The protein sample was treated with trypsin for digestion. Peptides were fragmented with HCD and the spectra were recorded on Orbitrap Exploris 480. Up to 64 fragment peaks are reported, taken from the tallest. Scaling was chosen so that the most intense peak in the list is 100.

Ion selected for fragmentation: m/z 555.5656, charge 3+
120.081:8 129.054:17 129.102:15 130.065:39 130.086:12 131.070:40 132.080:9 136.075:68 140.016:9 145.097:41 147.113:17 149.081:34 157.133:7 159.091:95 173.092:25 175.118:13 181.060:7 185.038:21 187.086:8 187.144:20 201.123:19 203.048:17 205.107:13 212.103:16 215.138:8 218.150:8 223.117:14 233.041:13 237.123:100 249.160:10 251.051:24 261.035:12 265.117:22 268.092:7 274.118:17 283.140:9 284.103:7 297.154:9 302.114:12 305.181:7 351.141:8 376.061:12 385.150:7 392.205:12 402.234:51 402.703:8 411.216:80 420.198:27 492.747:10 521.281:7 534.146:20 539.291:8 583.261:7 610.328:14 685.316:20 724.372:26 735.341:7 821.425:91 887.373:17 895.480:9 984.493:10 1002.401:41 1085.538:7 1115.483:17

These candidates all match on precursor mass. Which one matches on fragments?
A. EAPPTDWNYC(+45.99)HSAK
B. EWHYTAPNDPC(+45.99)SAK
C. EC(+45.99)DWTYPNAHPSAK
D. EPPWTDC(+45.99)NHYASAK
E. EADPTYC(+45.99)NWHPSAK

EC(+45.99)DWTYPNAHPSAK, listed as C.

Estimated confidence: 99%
Explained peaks:
129.102 y1-H2O
130.086 y1-NH3
136.075 immonium Y
147.113 y1
159.091 immonium W
201.123 y2-NH3
212.103 internal-PN
218.150 y2
237.123 internal-TY-CO
251.051 a2
261.035 b2-H2O
265.117 internal-TY
274.118 internal-DW-CO
283.140 internal-PNA
297.154 y6-NH3(2+)
302.114 internal-DW
305.181 y3
376.061 b3-H2O
402.234 y4
402.703 y8-NH3(2+)
411.216 y8(2+)
420.198 internal-PNAH
492.747 y9(2+)
521.281 y5-H2O
539.291 y5
610.328 y6
685.316 y12-NH3(2+)
724.372 y7
821.425 y8
984.493 y9
1085.538 y10